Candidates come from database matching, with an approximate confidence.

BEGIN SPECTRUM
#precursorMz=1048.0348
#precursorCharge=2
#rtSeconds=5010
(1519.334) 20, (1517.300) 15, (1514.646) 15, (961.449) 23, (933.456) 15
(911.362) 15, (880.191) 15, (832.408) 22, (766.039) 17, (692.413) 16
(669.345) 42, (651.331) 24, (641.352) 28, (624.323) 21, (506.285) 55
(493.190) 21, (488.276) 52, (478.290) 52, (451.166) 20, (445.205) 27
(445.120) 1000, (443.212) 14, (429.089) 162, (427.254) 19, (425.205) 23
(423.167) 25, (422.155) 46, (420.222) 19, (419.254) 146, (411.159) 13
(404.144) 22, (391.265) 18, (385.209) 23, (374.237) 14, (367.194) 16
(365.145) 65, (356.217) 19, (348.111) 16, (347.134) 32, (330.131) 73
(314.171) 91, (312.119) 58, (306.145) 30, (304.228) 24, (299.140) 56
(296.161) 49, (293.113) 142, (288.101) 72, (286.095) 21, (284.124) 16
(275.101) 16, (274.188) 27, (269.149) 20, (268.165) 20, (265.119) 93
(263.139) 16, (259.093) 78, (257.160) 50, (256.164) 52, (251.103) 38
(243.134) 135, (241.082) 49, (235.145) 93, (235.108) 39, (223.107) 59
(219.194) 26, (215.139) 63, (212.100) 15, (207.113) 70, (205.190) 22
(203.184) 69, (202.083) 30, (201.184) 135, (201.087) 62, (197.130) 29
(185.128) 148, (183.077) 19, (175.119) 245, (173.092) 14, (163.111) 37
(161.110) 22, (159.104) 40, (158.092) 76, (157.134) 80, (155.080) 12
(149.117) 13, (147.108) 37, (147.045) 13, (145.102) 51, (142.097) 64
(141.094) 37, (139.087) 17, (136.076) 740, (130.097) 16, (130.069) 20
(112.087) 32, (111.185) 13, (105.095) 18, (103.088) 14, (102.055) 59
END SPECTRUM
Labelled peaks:
136.076,imm. Y
175.119,y1
419.254,b1
314.171,int EAL
158.092,y1-NH3
330.131,int EEA
102.055,imm. E
312.119,int EEA-H2O
506.285,b2
256.164,int LAA
488.276,b2-H2O
478.290,a2
257.160,y2-NH3
296.161,int EAL-H2O
422.155,int YEE
669.345,b3
112.087,imm. R-NH3
306.145,int AAY
641.352,a3
274.188,y2
651.331,b3-H2O
961.449,b5
385.209,int ELAA
404.144,int YEE-H2O
832.408,b4
493.190,int YEEA
356.217,int LEL
420.222,y3-NH3
427.254,int ALEL
391.265,a1
692.413,y6
933.456,a5
443.212,int EEAL
ID: [iTRAQ8plex]-NSYYEEALELAAYVR (firm, 99%)
Mods: an iTRAQ 8-plex tag on the N-terminus | Formula: C88[13C]7H143N22[15N]O30 | Monoisotopic mass: 2094.0576 Da | Error: -1.2 ppm | Intensity explained: 38% | Cleavages seen: 8 of 14 | Neutral mass: 2094.055 Da | Stretches of unproven order: E6-E9, L10-Y13

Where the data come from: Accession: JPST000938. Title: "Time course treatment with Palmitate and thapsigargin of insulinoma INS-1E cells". The specimen is from Rattus rattus. Sample details: material: INS-1E insulinoma cells; strain: INS-1E. The protease here was trypsin. The instrument was LTQ Orbitrap Velos, and the fragmentation method was HCD.